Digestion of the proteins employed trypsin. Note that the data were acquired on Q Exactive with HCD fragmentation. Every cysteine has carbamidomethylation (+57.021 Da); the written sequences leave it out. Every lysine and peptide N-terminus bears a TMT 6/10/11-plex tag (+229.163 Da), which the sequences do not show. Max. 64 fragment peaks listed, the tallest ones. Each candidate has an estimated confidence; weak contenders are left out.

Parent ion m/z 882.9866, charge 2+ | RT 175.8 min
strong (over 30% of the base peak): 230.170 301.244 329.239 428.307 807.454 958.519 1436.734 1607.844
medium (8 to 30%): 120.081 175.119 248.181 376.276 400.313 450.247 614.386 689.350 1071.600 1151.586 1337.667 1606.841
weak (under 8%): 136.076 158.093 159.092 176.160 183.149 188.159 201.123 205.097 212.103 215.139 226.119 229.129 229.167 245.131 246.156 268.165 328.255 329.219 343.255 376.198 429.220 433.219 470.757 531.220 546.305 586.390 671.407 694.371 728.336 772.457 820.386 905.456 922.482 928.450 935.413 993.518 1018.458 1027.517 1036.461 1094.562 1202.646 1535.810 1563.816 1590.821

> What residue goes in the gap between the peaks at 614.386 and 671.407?
The two peaks differ by 57.021; this matches glycine (G), residue mass 57.021.

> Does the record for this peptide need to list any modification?
No reportable modification.

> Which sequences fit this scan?
VVWGTADIMIGFAR
Certainty: 99%
Next best: none

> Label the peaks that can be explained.
imm F at 120.08 | y1-NH3 at 158.09 | imm W at 159.09 | y1 at 175.12 | int(GF) at 205.10 | y2-NH3 at 229.13 | whole tag at 230.17 | int(IM) at 245.13 | y2 at 246.16 | a1 at 301.24 | b1 at 329.24 | y3-NH3 at 376.20 | a2 at 400.31 | b2 at 428.31 | y4-NH3 at 433.22 | y4 at 450.25 | y5-NH3 at 546.31 | a3 at 586.39 | b3 at 614.39 | b4 at 671.41 | y6 at 694.37 | b5 at 772.46 | y7 at 807.45 | y8-NH3 at 905.46 | y8 at 922.48 | b7 at 958.52 | y9 at 993.52 | b8 at 1071.60 | y10 at 1094.56 | y11 at 1151.59 | b9 at 1202.65 | y12 at 1337.67 | y13 at 1436.73
Probable co-eluting peptide: GCIEMDTLNEEVVSLYNFER/3 at m/z 883.09, with b4 at 689.35 | y5 at 728.34 | b5 at 820.39 | y7 at 928.45 | b6 at 935.41 | y8 at 1027.52 | b7 at 1036.46